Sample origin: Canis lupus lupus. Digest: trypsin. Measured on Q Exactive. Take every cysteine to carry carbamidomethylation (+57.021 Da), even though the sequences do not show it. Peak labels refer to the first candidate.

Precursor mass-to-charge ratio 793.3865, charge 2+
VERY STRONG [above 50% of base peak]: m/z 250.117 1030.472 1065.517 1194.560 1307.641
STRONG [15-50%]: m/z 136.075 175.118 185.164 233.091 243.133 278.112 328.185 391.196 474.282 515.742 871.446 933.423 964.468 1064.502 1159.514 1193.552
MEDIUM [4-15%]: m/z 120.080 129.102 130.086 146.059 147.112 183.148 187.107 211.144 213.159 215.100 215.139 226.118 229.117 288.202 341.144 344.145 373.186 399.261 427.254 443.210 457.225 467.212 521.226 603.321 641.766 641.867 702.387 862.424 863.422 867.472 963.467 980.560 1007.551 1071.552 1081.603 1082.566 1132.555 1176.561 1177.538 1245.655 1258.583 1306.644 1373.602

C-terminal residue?
Arginine (R).

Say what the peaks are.
1030.472 (y8); 515.742 (y8^2); 328.185 (b3); 175.118 (y1); 933.423 (y7); 1159.514 (y9); 185.164 (a2); 213.159 (b2); 521.226 (y3); 1373.602 (y11); 427.254 (b4); 399.261 (a4); 344.145 (internal DVE); 457.225 (internal IDVE); 1258.583 (y10); 467.212 (y7^2)

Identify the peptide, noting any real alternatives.
VIDVEPPSIDWCR
Probability: 99%
Could also be: n/a

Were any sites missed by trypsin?
Missed sites: 0.